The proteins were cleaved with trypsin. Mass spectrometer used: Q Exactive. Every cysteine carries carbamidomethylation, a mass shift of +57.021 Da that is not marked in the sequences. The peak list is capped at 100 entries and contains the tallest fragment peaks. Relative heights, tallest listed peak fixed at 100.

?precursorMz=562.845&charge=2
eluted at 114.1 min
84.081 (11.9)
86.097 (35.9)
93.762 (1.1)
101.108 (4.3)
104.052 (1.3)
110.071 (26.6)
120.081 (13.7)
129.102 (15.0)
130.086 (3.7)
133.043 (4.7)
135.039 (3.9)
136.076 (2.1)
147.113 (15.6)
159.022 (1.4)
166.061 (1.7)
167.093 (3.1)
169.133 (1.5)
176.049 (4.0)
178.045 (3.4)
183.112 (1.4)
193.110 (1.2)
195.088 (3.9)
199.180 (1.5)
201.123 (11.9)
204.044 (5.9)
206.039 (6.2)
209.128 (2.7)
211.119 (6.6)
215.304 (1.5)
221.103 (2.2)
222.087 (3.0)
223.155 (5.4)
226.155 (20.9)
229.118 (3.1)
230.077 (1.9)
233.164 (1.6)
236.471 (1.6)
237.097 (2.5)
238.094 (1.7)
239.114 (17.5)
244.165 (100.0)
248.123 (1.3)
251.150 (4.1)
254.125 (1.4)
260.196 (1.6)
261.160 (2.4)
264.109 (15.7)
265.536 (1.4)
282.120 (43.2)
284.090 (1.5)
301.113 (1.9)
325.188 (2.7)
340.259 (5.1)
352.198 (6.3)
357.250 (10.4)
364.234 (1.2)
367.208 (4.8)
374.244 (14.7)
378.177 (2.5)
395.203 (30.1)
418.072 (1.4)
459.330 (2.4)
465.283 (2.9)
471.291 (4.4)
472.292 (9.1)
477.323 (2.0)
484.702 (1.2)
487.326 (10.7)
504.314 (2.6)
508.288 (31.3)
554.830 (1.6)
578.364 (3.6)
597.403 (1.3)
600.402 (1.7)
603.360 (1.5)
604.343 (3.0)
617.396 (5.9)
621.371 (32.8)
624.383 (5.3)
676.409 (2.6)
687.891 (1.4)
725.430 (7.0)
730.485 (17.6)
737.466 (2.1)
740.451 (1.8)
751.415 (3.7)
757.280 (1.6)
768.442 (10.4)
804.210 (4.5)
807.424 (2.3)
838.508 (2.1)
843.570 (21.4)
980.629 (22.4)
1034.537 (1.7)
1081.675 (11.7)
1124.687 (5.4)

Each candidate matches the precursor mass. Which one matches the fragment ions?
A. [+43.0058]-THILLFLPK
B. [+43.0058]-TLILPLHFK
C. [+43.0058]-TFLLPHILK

Option A: [+43.0058]-THILLFLPK. How many b and y ions match? 13 for A, 2 for B and 3 for C.

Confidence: probable
Ions assigned: 84.08 -> imm(K-NH3), 86.10 -> imm(L/I), 101.11 -> imm(K), 110.07 -> imm(H), 120.08 -> imm(F), 129.10 -> y1-H2O+, 130.09 -> y1-NH3+, 147.11 -> y1+, 223.16 -> internal-HI-CO, 226.16 -> y2-H2O+, 233.16 -> internal-LF-CO, 244.17 -> y2+, 251.15 -> internal-HI, 254.13 -> a2+, 261.16 -> internal-LF, 264.11 -> b2-H2O+, 282.12 -> b2+, 340.26 -> internal-ILL, 357.25 -> y3+, 364.23 -> internal-HIL, 367.21 -> a3+, 374.24 -> internal-LLF, 395.20 -> b3+, 487.33 -> internal-ILLF, 504.31 -> y4+, 508.29 -> b4+, 603.36 -> b5-H2O+, 617.40 -> y5+, 621.37 -> b5+, 730.49 -> y6+, 768.44 -> b6+, 843.57 -> y7+, 980.63 -> y8+, 1124.69 -> prec+